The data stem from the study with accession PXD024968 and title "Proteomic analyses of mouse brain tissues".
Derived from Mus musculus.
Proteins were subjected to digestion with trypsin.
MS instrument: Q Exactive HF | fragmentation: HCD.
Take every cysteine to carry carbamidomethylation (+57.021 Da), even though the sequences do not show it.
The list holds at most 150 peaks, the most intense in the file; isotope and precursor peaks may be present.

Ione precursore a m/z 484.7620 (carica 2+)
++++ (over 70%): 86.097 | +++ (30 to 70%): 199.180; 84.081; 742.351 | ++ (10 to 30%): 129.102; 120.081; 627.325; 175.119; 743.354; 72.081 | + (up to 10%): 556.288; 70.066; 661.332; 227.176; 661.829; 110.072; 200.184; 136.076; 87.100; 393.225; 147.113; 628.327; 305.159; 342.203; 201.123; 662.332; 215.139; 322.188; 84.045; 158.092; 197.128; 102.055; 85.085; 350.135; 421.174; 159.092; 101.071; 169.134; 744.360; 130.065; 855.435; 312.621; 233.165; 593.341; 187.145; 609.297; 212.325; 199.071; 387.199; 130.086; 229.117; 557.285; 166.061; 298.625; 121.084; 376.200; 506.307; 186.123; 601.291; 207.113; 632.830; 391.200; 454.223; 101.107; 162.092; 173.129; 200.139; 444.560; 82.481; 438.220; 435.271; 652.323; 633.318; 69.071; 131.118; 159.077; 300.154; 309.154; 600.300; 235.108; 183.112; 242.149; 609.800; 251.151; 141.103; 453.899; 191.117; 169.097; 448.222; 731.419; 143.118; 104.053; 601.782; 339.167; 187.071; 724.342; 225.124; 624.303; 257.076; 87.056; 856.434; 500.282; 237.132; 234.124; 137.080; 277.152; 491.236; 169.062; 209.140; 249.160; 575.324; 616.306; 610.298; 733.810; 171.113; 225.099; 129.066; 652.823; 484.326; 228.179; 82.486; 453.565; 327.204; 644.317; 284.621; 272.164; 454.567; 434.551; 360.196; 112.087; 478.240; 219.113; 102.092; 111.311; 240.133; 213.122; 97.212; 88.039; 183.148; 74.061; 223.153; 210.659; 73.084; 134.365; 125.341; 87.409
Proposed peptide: LIDAYAFR - high, 99%
Modified residues: none; Error: -3.4 ppm; Species: Mus musculus; Measured neutral mass: 967.509 Da; Stretches of unproven order: none
Fragment ions: 86.10: immonium L/I; 199.18: a2; 742.35: y6; 120.08: immonium F; 627.33: y5; 175.12: y1; 743.35: y6 isotope; 556.29: y4; 227.18: b2; 200.18: a2 isotope; 136.08: immonium Y; 87.10: immonium L/I isotope; 393.23: y3; 628.33: y5 isotope; 305.16: y2-NH3; 342.20: b3; 201.12: int(ID-CO); 322.19: y2; 158.09: y1-NH3; 350.14: int(DAY); 421.17: int(DAYA); 744.36: y6 2nd isotope; 855.44: y7; 229.12: int(ID); 121.08: immonium F isotope; 376.20: y3-NH3; 207.11: int(AY-CO); 159.08: int(DA-CO); 300.15: int(IDA); 235.11: int(AY); 191.12: int(AF-CO); 187.07: int(DA); 724.34: y6-H2O; 856.43: y7 isotope; 137.08: immonium Y isotope; 228.18: b2 isotope; 112.09: immonium R-NH3; 219.11: int(AF); 88.04: immonium D